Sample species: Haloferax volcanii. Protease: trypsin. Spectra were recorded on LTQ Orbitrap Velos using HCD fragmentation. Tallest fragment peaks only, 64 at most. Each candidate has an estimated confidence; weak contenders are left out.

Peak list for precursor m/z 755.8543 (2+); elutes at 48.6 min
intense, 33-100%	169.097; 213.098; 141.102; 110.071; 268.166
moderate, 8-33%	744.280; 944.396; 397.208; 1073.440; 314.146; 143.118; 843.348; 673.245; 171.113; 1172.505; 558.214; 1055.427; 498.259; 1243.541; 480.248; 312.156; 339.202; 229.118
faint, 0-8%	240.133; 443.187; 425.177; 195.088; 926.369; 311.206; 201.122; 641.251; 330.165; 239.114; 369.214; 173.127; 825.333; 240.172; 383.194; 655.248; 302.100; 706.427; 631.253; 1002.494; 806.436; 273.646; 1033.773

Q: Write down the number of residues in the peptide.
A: A total of 15 residues.

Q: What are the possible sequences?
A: VAPAVETVADDETHG [confident]

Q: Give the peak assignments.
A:
imm(H): 110.071
internal AP-CO: 141.102
a2: 143.118
internal AP: 169.097
b2: 171.113
internal TV-CO: 173.127
y2-H2O: 195.088
internal TV: 201.122
y2: 213.098
internal VE: 229.118
internal TH: 239.114
internal APA: 240.133
a3: 240.172
b3: 268.166
internal ADD: 302.100
a4: 311.206
internal VET-H2O: 312.156
y3: 314.146
internal VET: 330.165
b4: 339.202
internal PAVE: 397.208
y4-H2O: 425.177
y4: 443.187
internal PAVET: 498.259
y5: 558.214
y6: 673.245
y7: 744.280
y8-H2O: 825.333
y8: 843.348
y9: 944.396
y10-H2O: 1055.427
y10: 1073.440
y11: 1172.505
y12: 1243.541

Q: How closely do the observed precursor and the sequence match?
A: Theoretical m/z = 755.8546, thus error = -0.4 ppm.

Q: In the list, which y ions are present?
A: y2, y3, y4, y5, y6, y7, y8, y9, y10, y11 and y12.